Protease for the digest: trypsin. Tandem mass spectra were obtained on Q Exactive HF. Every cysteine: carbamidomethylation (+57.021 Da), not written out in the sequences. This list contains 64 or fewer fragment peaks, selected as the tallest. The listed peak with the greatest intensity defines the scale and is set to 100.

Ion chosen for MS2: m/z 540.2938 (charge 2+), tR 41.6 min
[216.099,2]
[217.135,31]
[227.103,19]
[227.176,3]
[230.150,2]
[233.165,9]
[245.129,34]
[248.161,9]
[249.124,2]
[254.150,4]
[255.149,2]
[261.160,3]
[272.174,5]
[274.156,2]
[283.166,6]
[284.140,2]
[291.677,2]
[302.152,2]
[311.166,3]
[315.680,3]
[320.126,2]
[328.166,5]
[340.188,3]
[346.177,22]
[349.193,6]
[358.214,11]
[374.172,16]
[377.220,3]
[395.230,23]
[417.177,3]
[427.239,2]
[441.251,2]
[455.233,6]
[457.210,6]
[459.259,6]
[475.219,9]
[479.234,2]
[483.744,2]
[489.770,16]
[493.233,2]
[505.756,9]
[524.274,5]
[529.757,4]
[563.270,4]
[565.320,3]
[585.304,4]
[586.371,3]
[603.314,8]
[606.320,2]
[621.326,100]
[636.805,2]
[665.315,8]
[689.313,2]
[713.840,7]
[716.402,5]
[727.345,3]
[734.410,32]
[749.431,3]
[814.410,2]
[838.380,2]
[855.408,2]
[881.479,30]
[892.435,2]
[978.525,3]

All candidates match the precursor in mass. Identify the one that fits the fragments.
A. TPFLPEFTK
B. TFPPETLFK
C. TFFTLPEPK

TPFLPEFTK (A). Matched ions (b and y): 11 for A, 5 for B and 3 for C.

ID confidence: 0.99
Fragment assignments: 217.135 = int. PF-28 | 227.103 = int. PE | 230.150 = y2-18 | 233.165 = int. FL-28 | 245.129 = int. PF | 248.161 = y2 | 249.124 = int. FT | 261.160 = int. FL | 311.166 = y5^2 | 328.166 = b3-18 | 340.188 = int. LPE | 346.177 = b3 | 358.214 = int. PFL | 374.172 = int. PEF | 377.220 = y3-18 | 395.230 = y3 | 459.259 = b4 | 475.219 = int. PEFT | 489.770 = y8^2 | 524.274 = y4 | 603.314 = y5-18 | 621.326 = y5 | 716.402 = y6-18 | 734.410 = y6 | 814.410 = b7-18 | 881.479 = y7 | 978.525 = y8